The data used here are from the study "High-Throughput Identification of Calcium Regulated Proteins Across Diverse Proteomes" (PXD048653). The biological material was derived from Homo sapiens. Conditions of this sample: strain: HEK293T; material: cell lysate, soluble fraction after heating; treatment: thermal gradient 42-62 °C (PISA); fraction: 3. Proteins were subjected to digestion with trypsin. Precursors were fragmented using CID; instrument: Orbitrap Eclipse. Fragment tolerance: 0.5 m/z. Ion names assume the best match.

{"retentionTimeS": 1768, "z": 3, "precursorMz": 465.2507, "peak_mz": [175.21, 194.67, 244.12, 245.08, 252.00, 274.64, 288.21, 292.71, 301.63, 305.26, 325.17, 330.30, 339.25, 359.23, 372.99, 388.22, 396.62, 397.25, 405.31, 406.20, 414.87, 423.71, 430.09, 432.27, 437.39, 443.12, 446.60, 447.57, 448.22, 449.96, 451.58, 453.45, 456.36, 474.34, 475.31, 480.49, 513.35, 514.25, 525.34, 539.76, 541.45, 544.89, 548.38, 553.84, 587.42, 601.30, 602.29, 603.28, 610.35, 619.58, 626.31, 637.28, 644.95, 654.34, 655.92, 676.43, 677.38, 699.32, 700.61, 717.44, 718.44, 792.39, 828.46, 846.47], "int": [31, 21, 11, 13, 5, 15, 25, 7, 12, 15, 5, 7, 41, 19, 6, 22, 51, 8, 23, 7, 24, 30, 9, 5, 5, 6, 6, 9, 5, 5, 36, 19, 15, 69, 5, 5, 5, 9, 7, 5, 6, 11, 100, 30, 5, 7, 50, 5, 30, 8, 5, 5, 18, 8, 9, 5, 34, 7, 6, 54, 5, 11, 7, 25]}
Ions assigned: y1 = 175.21, y2 = 288.21, y3 = 474.34, y4 = 602.29, y4^2 = 301.63, y5 = 717.44, y5^2 = 359.23, y6 = 846.47, y6^2 = 423.71, b2 = 548.38, b2^2 = 274.64, b3 = 677.38, b3^2 = 339.25, b4 = 792.39, b4^2 = 396.62, b6^2 = 553.84, b7^2 = 610.35, y3-H2O = 456.36, y6-H2O = 828.46, y6-H2O^2 = 414.87, b6-H2O^2 = 544.89, y3 iso1 = 475.31, y4 iso1 = 603.28, y5 iso1 = 718.44
Peptide call: DK[+304.2071]EDQWIR (secure)
Mods: a TMTpro tag on K2
Intensity explained: 65%
Bonds covered: 6 of 7
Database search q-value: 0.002
Species: Homo sapiens
Neutral mass: 1392.730 Da
Residues the ladder does not order: D1-K2